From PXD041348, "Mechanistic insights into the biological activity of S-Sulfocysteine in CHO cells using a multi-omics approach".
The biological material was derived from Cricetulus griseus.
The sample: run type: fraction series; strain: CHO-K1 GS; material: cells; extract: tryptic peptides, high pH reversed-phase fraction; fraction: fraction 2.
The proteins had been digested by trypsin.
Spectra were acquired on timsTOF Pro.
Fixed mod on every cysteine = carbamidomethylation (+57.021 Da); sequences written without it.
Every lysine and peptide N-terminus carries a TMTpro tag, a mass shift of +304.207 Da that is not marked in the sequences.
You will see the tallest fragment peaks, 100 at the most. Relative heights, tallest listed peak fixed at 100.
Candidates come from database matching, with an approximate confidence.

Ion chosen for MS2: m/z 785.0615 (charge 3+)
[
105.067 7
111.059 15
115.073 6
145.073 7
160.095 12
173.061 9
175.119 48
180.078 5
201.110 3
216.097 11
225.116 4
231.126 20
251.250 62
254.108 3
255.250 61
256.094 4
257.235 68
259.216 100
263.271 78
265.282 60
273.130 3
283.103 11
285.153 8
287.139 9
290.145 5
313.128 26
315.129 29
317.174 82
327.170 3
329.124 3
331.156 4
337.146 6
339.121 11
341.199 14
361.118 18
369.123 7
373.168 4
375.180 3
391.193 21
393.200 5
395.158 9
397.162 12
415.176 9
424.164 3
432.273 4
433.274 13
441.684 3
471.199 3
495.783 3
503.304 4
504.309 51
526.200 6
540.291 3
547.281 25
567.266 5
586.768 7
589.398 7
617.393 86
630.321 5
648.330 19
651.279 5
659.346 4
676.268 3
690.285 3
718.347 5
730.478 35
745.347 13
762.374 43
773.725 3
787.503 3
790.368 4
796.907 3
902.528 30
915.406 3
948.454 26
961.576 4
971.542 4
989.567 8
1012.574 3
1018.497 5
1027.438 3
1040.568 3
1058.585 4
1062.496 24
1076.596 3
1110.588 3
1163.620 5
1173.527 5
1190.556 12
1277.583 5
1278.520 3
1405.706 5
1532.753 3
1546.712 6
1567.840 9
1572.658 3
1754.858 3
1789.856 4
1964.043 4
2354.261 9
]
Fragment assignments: 175.12 (y1) | 290.15 (y2) | 391.19 (y3) | 547.28 (y5) | 648.33 (y6) | 762.37 (y7) | 948.45 (y8) | 1062.50 (y9) | 1190.56 (y10) | 1277.58 (y11) | 433.27 (b1) | 504.31 (b2) | 617.39 (b3) | 730.48 (b4) | 787.50 (b5) | 902.53 (b6) | 989.57 (b7) | 1076.60 (b8) | 1163.62 (b9) | 630.32 (y6-H2O) | 745.35 (y7-NH3) | 1173.53 (y10-NH3) | 586.77 (y10-H2O(2+)) | 971.54 (b7-H2O) | 1058.59 (b8-H2O) | 1789.86 (b14-NH3) | 589.40 (a3)
Matches: {"QALLGDSSSQNWNTGVTDR": "99%"}
Elemental formula: C92[13C]7H158N28[15N]2O36; Monoisotopic mass: 2352.1631 Da; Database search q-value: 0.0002; Measured neutral mass: 2352.163 Da; Order taken from the database: G15-V16